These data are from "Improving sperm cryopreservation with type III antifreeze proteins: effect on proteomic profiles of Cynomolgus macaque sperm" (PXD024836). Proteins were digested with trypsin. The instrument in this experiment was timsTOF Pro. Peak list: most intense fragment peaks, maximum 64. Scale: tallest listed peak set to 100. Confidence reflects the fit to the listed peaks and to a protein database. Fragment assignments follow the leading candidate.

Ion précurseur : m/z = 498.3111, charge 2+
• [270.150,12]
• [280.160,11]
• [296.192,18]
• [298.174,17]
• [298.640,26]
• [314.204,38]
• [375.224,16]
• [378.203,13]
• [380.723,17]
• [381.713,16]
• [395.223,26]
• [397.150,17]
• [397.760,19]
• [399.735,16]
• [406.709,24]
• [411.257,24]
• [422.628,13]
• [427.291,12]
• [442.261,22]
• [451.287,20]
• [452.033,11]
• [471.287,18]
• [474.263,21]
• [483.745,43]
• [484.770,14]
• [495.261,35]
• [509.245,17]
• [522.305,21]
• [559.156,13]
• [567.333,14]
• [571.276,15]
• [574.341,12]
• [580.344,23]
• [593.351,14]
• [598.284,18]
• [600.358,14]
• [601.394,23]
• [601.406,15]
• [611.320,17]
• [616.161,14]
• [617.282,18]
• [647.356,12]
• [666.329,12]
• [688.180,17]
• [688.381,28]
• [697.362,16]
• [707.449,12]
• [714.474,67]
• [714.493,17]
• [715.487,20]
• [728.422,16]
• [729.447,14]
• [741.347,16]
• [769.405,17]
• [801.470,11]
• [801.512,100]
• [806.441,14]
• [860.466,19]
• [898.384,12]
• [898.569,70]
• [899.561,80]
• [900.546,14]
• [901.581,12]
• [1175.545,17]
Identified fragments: [(601.406, "y5"), (714.493, "y6 +L"), (801.512, "y7 +S"), (898.569, "y8 +P"), (395.223, "b4"), (471.287, "y4-NH3")]
Proposed peptides:
  PPSLLLLSR (0.95)
Modifications: none; Molecular formula: C46H82N12O12; Precursor error: -9.9 ppm; Cleavages seen: 4 of 8; Measured neutral mass: 994.608 Da; Order not fixed by the main ion series: L5-R9